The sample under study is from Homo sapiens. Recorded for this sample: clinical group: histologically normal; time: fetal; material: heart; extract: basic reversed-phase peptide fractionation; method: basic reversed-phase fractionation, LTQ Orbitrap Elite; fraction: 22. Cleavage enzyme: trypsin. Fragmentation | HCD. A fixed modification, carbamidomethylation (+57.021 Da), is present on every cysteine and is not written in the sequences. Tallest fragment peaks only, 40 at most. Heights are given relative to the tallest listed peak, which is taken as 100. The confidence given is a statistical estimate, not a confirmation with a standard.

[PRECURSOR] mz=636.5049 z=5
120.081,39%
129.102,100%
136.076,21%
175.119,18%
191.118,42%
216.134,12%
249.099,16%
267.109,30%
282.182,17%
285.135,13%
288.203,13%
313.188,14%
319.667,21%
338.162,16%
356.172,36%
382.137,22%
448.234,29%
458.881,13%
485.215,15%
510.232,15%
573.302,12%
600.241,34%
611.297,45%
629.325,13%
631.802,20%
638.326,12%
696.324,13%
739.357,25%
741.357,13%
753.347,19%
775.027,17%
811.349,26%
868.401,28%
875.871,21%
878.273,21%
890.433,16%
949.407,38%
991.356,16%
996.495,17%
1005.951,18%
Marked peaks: 175.12 (y1 +R); 288.20 (y2 +I); 448.23 (y3 +C); 611.30 (y4 +Y); 739.36 (y5 +Q); 868.40 (y6 +E); 996.50 (y7 +K); 631.80 (y9^2+ +HE); 696.32 (y10^2+ +E); 811.35 (y12^2+ +DD); 875.87 (y13^2+ +E); 949.41 (y14^2+ +F); 1005.95 (y15^2+ +L); 775.03 (y18^3+ +PSK); 356.17 (b3 +AFH); 485.22 (b4 +E); 600.24 (b5 +D); 338.16 (b3-H2O); 191.12 (a2); 216.13 (SK internal); 249.10 (HE-H2O internal); 267.11 (HE internal); 285.14 (FH internal); 313.19 (KPS internal); 382.14 (HED internal); 510.23 (HEDK internal); 120.08 (imm. F); 136.08 (imm. Y)
Putative IDs: {"AFHEDKKPSKLFEDDEHEKEQYCIR": "99%"}
Modified residues: only the fixed ones
Formula: C139H208N38O46S
Calculated monoisotopic mass: 3177.4826 Da
Precursor mass error: +1.7 ppm
Explained intensity: 71%
Protein: PALM2-AKAP2 fusion protein (PALM2AKAP2, Q9Y2D5)
Residues: 414-438
Protein's organism: Homo sapiens
Precursor neutral mass: 3177.488 Da
Residues the ladder does not order: A1-H3, P8-K10, H17-E18